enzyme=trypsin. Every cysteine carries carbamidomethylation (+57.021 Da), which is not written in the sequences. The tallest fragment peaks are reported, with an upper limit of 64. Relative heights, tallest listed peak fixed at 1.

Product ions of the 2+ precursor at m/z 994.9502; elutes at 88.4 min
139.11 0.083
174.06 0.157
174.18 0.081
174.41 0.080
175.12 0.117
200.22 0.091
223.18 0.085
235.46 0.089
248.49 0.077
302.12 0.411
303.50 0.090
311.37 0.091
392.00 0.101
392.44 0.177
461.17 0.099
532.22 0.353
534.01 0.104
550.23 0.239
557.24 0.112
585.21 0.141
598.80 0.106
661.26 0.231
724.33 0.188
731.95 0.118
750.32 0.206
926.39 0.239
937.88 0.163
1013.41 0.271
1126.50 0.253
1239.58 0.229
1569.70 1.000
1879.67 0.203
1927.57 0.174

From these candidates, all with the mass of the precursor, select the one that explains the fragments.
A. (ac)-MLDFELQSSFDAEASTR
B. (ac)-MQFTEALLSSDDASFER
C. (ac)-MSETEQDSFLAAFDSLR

(ac)-MQFTEALLSSDDASFER, option B. Count the b and y ions that match: 2 for A, 10 for B and 2 for C.

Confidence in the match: 99%
Identified fragments: 174.06: b1, 175.12: y1, 302.12: b2, 532.22: b4-H2O, 550.23: b4, 661.26: b5-H2O, 724.33: y6, 750.32: b6, 926.39: y8, 1013.41: y9, 1126.50: y10, 1239.58: y11